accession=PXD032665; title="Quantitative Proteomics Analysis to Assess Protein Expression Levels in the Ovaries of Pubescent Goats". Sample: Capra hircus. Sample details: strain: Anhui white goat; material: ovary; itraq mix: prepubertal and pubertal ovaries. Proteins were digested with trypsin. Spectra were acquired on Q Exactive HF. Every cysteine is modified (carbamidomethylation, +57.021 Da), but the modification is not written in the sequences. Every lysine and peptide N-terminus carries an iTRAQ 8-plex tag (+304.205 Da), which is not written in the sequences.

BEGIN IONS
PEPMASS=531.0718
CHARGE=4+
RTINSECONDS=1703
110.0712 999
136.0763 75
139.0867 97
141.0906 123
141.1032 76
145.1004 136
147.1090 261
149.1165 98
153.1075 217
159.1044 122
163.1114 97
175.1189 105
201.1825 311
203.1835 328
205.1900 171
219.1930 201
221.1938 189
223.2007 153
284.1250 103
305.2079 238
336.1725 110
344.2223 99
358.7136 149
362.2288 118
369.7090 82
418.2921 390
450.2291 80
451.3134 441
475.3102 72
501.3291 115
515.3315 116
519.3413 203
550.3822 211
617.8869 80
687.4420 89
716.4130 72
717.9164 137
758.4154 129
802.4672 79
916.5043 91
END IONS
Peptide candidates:
- LTPADKAEHVK [99%]
Modified residues: only the fixed ones
Formula: C74[13C]21H161N24[15N]3O26
Monoisotopic mass: 2120.2722 Da
Explained intensity: 44%
Backbone bonds with an ion: 8 of 10
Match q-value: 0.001
Explained peaks:
ion	m/z
immonium H	110.0712
y1	451.3134
b1	418.2921
intact tag	305.2079
y2	550.3822
b2	519.3413
b8(2+)	717.9164
b2-H2O	501.3291
y3(2+)	344.2223
b4	687.4420
b6(2+)	617.8869
b5	802.4672